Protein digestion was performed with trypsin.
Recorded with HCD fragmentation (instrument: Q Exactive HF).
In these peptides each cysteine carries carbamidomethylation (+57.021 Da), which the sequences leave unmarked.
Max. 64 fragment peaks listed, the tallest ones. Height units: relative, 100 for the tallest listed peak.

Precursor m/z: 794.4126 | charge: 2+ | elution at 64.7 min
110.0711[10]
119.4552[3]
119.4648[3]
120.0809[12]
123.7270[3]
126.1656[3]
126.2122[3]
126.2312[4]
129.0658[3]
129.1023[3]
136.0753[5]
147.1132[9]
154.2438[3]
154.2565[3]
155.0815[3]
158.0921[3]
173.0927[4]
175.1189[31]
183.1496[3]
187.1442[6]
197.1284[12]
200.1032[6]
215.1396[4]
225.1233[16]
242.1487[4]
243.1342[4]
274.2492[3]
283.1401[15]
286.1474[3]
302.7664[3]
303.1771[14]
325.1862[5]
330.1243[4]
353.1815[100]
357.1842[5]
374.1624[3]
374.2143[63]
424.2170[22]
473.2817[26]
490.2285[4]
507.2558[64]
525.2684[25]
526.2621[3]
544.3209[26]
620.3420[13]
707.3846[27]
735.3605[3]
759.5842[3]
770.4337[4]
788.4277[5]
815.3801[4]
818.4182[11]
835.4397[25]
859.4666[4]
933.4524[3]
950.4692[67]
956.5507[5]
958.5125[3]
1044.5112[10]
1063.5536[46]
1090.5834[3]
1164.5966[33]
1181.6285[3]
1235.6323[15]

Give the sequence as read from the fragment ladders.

Precursor: m/z 794.4126; charge: 2+; neutral mass: 1586.811 Da.

In the y series, reading runs from the C-terminus and begins at water plus a proton (19.018):
y1 175.1189: +156.1011 = R
y2 303.1771: +128.0582 = Q
y3 374.2143: +71.0372 = A
y4 473.2817: +99.0674 = V
y5 544.3209: +71.0392 = A
y6 707.3846: +163.0637 = Y
y7 835.4397: +128.0551 = Q
y8 950.4692: +115.0295 = D
y9 1063.5536: +113.0844 = L/I
y10 1164.5966: +101.0430 = T
y11 1235.6323: +71.0357 = A
Remainder from the last y ion to MH+: 352.19 = an open gap

From the N-terminus, the b series, with one proton (1.007) as its origin:
b? 225.1233: +224.1160 = an open gap
b? 353.1815: +128.0582 = Q
b? 424.2170: +71.0355 = A
b? 525.2684: +101.0514 = T
b? 1044.5112: +519.2428 = an open gap

From these steps alone: <224.1160>QATLDQYAVAQR. Any L could be I.

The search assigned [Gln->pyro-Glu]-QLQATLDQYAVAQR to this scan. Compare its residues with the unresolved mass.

[Gln->pyro-Glu]-QL weighs 224.116, for the gap of 224.1160.
Its calculated mass is 1586.805 Da, and the precursor gives 1586.811.

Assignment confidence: 99%
Ion assignments: 136.08 = imm Y; 155.08 = AT-H2O internal; 158.09 = y(1)-NH3; 173.09 = AT internal; 175.12 = y(1); 187.14 = TL-CO internal; 197.13 = a(2); 200.10 = QA internal; 215.14 = TL internal; 225.12 = b(2); 242.15 = LQ internal; 286.15 = y(2)-NH3; 303.18 = y(2); 325.19 = a(3); 353.18 = b(3); 357.18 = y(3)-NH3; 374.21 = y(3); 424.22 = b(4); 473.28 = y(4); 507.26 = b(5)-H2O; 525.27 = b(5); 544.32 = y(5); 620.34 = b(6)-H2O; 707.38 = y(6); 735.36 = b(7)-H2O; 818.42 = y(7)-NH3; 835.44 = y(7); 933.45 = y(8)-NH3; 950.47 = y(8); 1044.51 = b(9); 1063.55 = y(9); 1164.60 = y(10); 1235.63 = y(11)